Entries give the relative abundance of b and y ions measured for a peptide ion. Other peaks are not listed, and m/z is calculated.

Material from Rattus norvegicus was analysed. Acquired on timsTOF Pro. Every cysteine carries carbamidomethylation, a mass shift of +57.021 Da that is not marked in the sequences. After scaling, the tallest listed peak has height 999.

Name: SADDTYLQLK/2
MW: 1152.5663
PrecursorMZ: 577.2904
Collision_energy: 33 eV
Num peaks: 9
389.130 576 b4
490.178 774 b5
501.340 189 y4
664.403 450 y5
765.451 630 y6
766.325 315 b7
880.477 495 y7
995.504 999 y8
1066.542 504 y9

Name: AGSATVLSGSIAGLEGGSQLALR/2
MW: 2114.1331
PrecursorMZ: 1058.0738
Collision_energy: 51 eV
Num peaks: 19
359.240 273 y3
487.251 446 b6
600.335 466 b7
687.367 340 b8
687.415 133 y6
744.389 173 b9
744.436 133 y7
801.458 999 y8
831.421 273 b10
930.500 260 y9
944.505 779 b11
1015.542 400 b12
1043.584 320 y10
1100.606 673 y11
1171.643 200 y12
1185.647 433 b14
1314.690 300 b15
1428.781 193 y15
1628.897 226 y17

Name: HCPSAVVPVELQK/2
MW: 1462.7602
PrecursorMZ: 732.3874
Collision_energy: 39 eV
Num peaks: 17
275.171 256 y2
298.097 999 b2
388.255 168 y3
517.298 166 y4
553.219 201 b5
652.287 115 b6
713.419 444 y6
751.356 508 b7
812.488 130 y7
848.408 102 b8
911.556 64 y8
947.477 24 b9
982.593 228 y9
1076.519 110 b10
1166.678 398 y11
1189.603 93 b11
1326.709 113 y12

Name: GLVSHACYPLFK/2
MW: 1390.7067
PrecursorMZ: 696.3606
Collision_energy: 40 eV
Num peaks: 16
294.181 999 y2
357.213 355 b4
407.265 305 y3
494.272 333 b5
504.318 905 y4
565.309 466 b6
667.381 383 y5
725.340 333 b7
827.412 416 y6
888.403 666 b8
898.449 350 y7
985.456 411 b9
1035.508 405 y8
1098.540 328 b10
1122.540 350 y9
1221.609 216 y10